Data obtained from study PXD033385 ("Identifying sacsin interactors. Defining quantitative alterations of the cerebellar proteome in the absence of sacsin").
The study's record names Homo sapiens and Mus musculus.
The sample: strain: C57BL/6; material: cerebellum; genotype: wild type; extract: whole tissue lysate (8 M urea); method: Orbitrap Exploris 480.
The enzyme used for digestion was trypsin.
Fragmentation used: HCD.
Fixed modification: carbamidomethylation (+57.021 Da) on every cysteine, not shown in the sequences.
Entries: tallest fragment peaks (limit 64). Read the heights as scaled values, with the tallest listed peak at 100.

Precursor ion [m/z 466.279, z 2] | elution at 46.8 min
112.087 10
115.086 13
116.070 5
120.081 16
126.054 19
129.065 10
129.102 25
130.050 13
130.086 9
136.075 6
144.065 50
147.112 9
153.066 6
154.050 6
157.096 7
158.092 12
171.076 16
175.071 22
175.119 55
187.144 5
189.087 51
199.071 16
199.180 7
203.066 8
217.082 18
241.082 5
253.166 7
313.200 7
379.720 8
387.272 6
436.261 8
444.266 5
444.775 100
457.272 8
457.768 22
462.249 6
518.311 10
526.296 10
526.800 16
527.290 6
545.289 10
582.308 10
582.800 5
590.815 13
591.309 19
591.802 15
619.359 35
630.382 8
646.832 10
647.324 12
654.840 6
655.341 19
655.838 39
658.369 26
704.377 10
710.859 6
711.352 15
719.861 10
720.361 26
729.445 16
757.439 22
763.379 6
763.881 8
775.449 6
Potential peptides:
1. (carb)-LRTMLVR | moderate, 70%
Precursor neutral mass: 930.543 Da
What each peak is: 175.119 = y1 | 619.359 = y5 | 658.369 = b5 | 129.102 = a1 | 757.439 = b6 | 457.768 = precursor-NH3²⁺ | 729.445 = a6 | 158.092 = y1-NH3 | 518.311 = y4 | 112.087 = imm R-NH3 | 545.289 = b4 | 457.272 = precursor-H2O²⁺ | 379.720 = y6-NH3²⁺ | 313.200 = b2 | 157.096 = b1 | 387.272 = y3 | 775.449 = y6